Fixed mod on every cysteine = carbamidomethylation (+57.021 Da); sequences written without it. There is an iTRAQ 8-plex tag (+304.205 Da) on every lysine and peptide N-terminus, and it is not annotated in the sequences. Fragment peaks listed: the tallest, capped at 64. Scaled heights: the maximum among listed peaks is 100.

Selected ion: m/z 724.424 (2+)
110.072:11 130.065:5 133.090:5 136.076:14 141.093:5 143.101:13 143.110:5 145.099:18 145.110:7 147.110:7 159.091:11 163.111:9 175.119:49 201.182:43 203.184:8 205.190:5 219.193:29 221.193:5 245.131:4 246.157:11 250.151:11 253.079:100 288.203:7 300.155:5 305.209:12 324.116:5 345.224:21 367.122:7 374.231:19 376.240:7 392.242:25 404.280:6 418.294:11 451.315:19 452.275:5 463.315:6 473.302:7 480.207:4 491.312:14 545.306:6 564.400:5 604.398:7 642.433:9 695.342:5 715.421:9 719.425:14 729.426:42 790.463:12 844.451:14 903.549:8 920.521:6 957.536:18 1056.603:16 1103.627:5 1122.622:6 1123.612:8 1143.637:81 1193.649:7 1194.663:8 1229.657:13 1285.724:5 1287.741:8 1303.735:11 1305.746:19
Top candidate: SVIDAIAEAVR
P(correct): 99%
Not ruled out: none
Modifications: only the fixed ones; Backbone bonds with an ion: 8 of 10; Protein: Formimidoyltransferase-cyclodeaminase (C7M84_009043, A0A423T7X1); Organism: Penaeus vannamei
Peak assignments: 175.12: y1 | 300.16: IDA internal | 345.22: y3 | 392.24: b1 | 463.32: a2 | 473.30: b2-H2O | 491.31: b2 | 545.31: y5 | 604.40: b3 | 715.42: p-H2O++ | 719.43: b4 | 729.43: y7 | 790.46: b5 | 844.45: y8 | 903.55: b6 | 957.54: y9 | 1056.60: y10 | 1103.63: b8

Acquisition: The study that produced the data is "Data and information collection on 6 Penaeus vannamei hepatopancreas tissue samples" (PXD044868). Species sampled: Penaeus vannamei. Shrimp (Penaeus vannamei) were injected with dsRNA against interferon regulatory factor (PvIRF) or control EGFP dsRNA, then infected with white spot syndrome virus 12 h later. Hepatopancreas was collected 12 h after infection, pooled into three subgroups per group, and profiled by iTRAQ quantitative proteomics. The sample: material: hepatopancreas; treatment: white spot syndrome virus infection; time: 12 h post infection. Peptides were generated by digestion with trypsin. MS/MS acquired on Q Exactive HF.